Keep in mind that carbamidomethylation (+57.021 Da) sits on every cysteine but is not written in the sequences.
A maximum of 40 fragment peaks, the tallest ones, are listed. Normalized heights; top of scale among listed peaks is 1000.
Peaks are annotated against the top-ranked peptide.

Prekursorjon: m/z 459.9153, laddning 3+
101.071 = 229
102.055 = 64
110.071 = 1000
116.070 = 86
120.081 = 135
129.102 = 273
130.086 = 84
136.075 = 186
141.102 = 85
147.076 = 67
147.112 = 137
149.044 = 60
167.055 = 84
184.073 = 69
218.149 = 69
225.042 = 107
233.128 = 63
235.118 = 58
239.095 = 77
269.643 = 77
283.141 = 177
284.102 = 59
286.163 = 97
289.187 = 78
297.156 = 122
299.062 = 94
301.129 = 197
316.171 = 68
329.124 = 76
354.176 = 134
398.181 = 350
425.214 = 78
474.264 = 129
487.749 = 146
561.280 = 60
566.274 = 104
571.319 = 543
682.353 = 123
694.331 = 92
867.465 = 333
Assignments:
147.112 → y1 +K
218.149 → y2 +A
289.187 → y3 +A
474.264 → y5 +GQ
571.319 → y6 +P
286.163 → y6(2+)
867.465 → y9 +PAQ
129.102 → y1-H2O
130.086 → y1-NH3
682.353 → y7-NH3
235.118 → int(HP)
283.141 → int(QPG)
297.156 → int(PAQ)
301.129 → int(YH)
354.176 → int(AQPG)
398.181 → int(PYH)
425.214 → int(PGQAA)
566.274 → int(PYHPA)
694.331 → int(PYHPAQ)
101.071 → immonium Q
110.071 → immonium H
136.075 → immonium Y
Best match: LPYHPAQPGQAAK
Match probability: 0.99
Calculated mass: 1376.7201 Da
Error: +2.9 ppm
Explained intensity: 76%
Cleavages seen: 6 of 12
Protein: Chondroitin sulfate synthase 2 (CHPF, Q8IZ52)
Species: Homo sapiens
Residues the ladder does not order: L1-H4, P5-Q7, G9-Q10

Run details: The sample analysed here came from Homo sapiens. Sample conditions: strain: EBV-transformed B-lymphoblastoid cell line; material: cells; medium: RPMI with 10% fetal calf serum; extract: HLA-DQ bound peptides, anti-DQ affinity purification and acid elution; method: nano-LC C18, Q Exactive data-dependent acquisition, positive mode. The experiment used HCD for fragmentation.